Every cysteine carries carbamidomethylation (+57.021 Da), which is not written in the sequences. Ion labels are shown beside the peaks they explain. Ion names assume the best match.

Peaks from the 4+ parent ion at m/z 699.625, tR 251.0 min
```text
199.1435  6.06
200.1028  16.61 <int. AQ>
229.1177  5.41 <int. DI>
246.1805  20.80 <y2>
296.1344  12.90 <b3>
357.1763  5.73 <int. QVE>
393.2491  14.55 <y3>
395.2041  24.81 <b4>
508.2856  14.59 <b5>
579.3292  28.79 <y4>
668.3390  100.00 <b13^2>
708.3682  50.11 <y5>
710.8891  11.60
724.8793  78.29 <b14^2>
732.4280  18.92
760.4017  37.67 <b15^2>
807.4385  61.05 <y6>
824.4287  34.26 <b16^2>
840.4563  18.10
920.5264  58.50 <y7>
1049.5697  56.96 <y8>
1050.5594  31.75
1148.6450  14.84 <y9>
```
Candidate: GTHVIKMPDIGEGIAQVELVEWFVK [almost certain, 99%]
Modifications: none
Monoisotopic mass: 2794.4728 Da
Bonds covered: 14 of 24
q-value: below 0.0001

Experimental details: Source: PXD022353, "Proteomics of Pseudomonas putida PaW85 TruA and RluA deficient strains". organism=Pseudomonas putida KT2440. Conditions of this sample: strain: PaW85 (KT2440 isogenic); material: whole cells; genotype: rluA deletion; medium: M9 glucose + casamino acids; time: mid-log phase. Cleavage enzyme: trypsin. Measured on LTQ Orbitrap XL.